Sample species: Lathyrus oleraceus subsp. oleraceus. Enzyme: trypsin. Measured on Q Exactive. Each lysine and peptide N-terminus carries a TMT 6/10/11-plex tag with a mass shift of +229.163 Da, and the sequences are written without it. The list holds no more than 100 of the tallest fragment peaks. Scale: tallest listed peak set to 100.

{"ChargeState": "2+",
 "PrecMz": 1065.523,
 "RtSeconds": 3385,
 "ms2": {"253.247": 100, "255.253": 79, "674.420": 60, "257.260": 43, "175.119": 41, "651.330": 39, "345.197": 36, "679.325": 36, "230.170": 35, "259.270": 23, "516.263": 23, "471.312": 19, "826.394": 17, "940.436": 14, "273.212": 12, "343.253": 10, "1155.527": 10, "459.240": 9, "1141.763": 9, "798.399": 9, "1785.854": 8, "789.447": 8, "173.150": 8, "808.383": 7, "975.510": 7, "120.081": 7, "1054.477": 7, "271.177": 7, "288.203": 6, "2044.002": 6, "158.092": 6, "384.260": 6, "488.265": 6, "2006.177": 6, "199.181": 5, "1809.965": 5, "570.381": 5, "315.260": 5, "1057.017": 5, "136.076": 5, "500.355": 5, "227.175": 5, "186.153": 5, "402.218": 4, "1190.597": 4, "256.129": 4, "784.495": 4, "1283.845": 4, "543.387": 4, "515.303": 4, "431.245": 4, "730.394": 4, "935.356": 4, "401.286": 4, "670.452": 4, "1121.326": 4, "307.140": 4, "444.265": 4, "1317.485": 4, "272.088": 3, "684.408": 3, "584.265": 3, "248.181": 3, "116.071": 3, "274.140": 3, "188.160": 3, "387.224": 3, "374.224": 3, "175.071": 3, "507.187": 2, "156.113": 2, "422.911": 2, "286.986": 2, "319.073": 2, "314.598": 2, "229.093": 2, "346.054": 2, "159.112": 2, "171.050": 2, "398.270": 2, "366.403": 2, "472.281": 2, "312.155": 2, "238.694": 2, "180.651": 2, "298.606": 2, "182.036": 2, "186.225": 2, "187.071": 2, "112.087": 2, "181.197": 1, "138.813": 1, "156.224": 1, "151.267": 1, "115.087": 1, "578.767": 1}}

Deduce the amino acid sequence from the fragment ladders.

Precursor m/z = 1065.523, charge = 2+, neutral mass = 2129.031 Da.

y fragments, read from the C-terminus, starting with one water and one proton (19.018):
y1 175.119: +156.101 = R
y2 288.203: +113.084 = L/I
y3 401.286: +113.083 = L/I
y4 500.355: +99.069 = V
y6 674.420: +174.065 = a gap, perhaps A + C, or S + S
y7 789.447: +115.027 = D
y ion 975.510: +186.063 = a gap, perhaps W, or A + D, or E + G
y ion 1190.597: +215.087 = a gap, perhaps N + T, or Q + S
y ion 1785.854: +595.257 = a gap that this step does not resolve
From the final y ion to the full peptide (MH+): 344.18 = D with the terminal +229.16

We read the b series from the N-terminus, starting from a proton (1.007):
b1 345.197: +344.190 = D with the terminal +229.16
b2 402.218: +57.021 = G
b3 459.240: +57.022 = G
b4 516.263: +57.023 = G
b5 679.325: +163.062 = Y
b6 826.394: +147.069 = F
b7 940.436: +114.042 = N
b8 1054.477: +114.041 = N
b9 1155.527: +101.050 = T

Reading, N- to C-terminus: DGGGYFNNT<gap 186.063>D<gap 174.065>VLLR (unresolved stretches are given as masses). I and L are not distinguished.

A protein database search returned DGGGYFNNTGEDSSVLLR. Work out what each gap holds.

Gap 186.063 -> GE (186.064)
Gap 174.065 -> SS (174.064)
The peptide's calculated mass is 2129.023 Da.

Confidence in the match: 0.99
Peak assignments: 175.119 (y1 +R); 288.203 (y2 +L); 401.286 (y3 +L); 500.355 (y4 +V); 674.420 (y6 +SS); 789.447 (y7 +D); 975.510 (y9 +GE); 1190.597 (y11 +NT); 1785.854 (y17); 345.197 (b1 +D); 402.218 (b2 +G); 459.240 (b3 +G); 516.263 (b4 +G); 679.325 (b5 +Y); 826.394 (b6 +F); 940.436 (b7 +N); 1054.477 (b8 +N); 1155.527 (b9 +T); 158.092 (y1-NH3); 271.177 (y2-NH3); 384.260 (y3-NH3); 808.383 (b6-H2O); 374.224 (a2); 431.245 (a3); 488.265 (a4); 651.330 (a5); 798.399 (a6); 256.129 (internal SSV-H2O); 274.140 (internal SSV); 387.224 (internal SSVL); 112.087 (immonium R-NH3); 120.081 (immonium F); 136.076 (immonium Y); 230.170 (cleaved tag)